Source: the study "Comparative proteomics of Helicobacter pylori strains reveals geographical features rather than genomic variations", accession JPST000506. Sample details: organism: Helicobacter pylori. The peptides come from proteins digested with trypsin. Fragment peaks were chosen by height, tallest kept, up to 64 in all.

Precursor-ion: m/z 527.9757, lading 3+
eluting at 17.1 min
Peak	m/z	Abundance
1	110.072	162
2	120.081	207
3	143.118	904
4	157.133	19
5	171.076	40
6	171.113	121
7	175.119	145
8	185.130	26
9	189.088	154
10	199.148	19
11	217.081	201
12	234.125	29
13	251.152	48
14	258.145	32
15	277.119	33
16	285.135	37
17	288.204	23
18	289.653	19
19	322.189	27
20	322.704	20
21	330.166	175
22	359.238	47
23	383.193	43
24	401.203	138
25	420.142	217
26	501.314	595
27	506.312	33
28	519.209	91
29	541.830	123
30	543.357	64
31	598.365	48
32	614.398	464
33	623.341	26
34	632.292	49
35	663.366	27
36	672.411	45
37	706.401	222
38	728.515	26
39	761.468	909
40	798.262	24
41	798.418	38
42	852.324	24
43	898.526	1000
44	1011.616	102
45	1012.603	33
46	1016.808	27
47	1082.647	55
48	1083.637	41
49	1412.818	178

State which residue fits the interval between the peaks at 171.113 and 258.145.
Gap 87.032: serine (S), residue mass 87.032.

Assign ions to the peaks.
110.072 H immonium | 120.081 F immonium | 143.118 a2 | 157.133 int(LA-CO) | 171.113 b2 | 175.119 y1 | 185.130 int(LA) | 189.088 int(SE-CO) | 217.081 int(SE) | 251.152 int(LH) | 258.145 b3 | 285.135 int(HF) | 288.204 y2 | 322.189 int(ALH) | 330.166 int(LSE) | 401.203 int(SELA) | 501.314 y5 | 506.312 y9^2 | 541.830 y10^2 | 598.365 y11^2 | 614.398 y6 | 706.401 y13^2 | 761.468 y7 | 898.526 y8 | 1011.616 y9 | 1082.647 y10

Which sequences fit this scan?
GLSELALHFLGGVLR - firm, 99%

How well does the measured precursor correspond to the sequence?
Expected m/z 527.9752; deviation +0.9 ppm.

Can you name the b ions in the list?
b2 and b3.

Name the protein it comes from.
Glutamine synthetase (glnA, A0A2T6RRA6, Helicobacter pylori), residues 299 to 313 (not unique: other genes encoding it, 8).

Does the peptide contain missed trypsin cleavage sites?
No, none.